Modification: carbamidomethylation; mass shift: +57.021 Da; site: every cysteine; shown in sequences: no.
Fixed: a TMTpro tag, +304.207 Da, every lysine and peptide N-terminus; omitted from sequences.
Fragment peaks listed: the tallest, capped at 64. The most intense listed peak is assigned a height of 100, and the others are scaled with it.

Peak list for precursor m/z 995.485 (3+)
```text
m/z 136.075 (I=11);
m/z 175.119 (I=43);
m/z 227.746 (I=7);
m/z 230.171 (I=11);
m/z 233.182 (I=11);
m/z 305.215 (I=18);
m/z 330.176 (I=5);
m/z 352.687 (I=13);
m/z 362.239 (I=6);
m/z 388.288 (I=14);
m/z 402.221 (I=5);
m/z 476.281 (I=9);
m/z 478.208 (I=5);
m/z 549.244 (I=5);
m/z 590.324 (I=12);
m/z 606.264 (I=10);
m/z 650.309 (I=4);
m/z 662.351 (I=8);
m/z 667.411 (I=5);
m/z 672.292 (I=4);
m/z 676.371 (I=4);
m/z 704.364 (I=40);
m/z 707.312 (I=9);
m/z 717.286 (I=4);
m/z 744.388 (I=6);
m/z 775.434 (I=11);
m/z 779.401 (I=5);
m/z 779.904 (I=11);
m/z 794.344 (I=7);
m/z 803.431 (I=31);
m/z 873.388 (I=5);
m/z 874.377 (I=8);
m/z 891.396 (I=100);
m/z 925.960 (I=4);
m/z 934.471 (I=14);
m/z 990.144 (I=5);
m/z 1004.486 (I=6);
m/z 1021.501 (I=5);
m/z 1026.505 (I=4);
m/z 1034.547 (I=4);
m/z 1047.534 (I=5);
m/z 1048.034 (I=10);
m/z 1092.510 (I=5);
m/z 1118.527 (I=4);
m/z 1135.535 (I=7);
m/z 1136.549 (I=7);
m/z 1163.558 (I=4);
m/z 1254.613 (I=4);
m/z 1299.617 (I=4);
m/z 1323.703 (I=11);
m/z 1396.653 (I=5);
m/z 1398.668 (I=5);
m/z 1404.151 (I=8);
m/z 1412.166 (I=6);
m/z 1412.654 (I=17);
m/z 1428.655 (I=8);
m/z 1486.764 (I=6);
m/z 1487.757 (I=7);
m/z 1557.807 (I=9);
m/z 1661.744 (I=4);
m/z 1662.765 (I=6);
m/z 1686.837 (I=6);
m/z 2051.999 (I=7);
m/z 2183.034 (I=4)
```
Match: GNNNVMSNYEAYKPSTGAMGDR
Confidence: 99%
PTMs: only the fixed ones
Intensity explained: 70%
Cleavages seen: 19 of 21
Protein match: ATP-dependent RNA helicase DDX42 (DDX42, Q86XP3)
Taxon: Homo sapiens
Explained peaks:
ion	m/z
Imm-Y	136.08
y1	175.12
cleaved tag	305.22
b1	362.24
b2	476.28
y4	478.21
y5	549.24
b3	590.32
y6	606.26
y10^2	662.35
int. AYK	667.41
a4	676.37
b4	704.36
y7	707.31
a5	775.43
y12^2	779.40
y8	794.34
b5	803.43
y9-H2O	873.39
y9-NH3	874.38
y9	891.40
b6	934.47
b7-NH3	1004.49
b7	1021.50
b13^2	1047.53
b13^2 M+1	1048.03
b8-NH3	1118.53
b8	1135.54
y10	1323.70
b21-H2O^2	1396.65
y11	1486.76
y11 M+1	1487.76
y12	1557.81
b12	1661.74
y13	1686.84

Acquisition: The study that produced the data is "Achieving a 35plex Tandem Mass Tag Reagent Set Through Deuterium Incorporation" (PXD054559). The sample originates from Homo sapiens. Conditions of this sample: material: cells. Enzyme used for proteolysis: trypsin. The method of fragmentation was HCD.